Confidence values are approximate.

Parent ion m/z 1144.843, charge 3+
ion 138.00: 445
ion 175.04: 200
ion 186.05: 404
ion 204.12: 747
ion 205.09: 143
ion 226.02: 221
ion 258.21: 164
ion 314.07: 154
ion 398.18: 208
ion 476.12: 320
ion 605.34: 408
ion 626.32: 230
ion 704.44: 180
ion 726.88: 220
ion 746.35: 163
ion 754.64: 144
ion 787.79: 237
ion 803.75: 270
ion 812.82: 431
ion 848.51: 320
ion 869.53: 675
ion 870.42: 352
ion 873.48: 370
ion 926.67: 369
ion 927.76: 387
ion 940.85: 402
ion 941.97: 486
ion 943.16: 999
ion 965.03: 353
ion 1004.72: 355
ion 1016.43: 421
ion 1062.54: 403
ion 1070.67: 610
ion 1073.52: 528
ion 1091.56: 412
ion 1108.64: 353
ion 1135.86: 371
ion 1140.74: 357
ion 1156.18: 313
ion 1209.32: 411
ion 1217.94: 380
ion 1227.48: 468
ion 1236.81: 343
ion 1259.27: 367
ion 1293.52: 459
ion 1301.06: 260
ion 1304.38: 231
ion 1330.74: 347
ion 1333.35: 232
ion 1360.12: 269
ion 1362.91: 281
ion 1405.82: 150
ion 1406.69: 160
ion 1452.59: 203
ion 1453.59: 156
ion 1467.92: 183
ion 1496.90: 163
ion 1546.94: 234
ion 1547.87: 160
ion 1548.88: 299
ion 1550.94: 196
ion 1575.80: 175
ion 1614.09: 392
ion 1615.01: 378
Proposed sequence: RGPEGEGSMDGPGPQGDAPSFLSDSATQVEAEEK
Est. probability: 99%
Other contenders: none
Mods: none
Formula: C141H218N40O58S
Backbone bonds with an ion: 15 of 33
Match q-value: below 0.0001
Protein: Ubiquitin carboxyl-terminal hydrolase 19 (Usp19, Q3UJD6)
Organism: Mus musculus
Annotation: {"a2": 186.05, "y2-H2O": 258.21, "b6²⁺": 314.07, "y4": 476.12, "y5": 605.34, "b6": 626.32, "y6": 704.44, "b15²⁺": 726.88, "b16-H2O²⁺": 746.35, "b17²⁺": 812.82, "b18²⁺": 848.51, "y16²⁺": 869.53, "b20²⁺": 940.85, "b10": 1016.43, "b22²⁺": 1070.67, "b11": 1073.52, "y10": 1091.56, "y24²⁺": 1209.32, "b13": 1227.48, "y12": 1293.52, "b27²⁺": 1301.06, "b29-H2O²⁺": 1405.82, "y13": 1406.69, "b15": 1452.59, "b15+i": 1453.59}

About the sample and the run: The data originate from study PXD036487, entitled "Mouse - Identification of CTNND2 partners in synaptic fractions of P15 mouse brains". Sample origin: Mus musculus. Digestion enzyme: trypsin. The spectra come from Orbitrap Fusion, and fragmentation was by HCD. The fragment scans are low resolution (about ±0.5 m/z).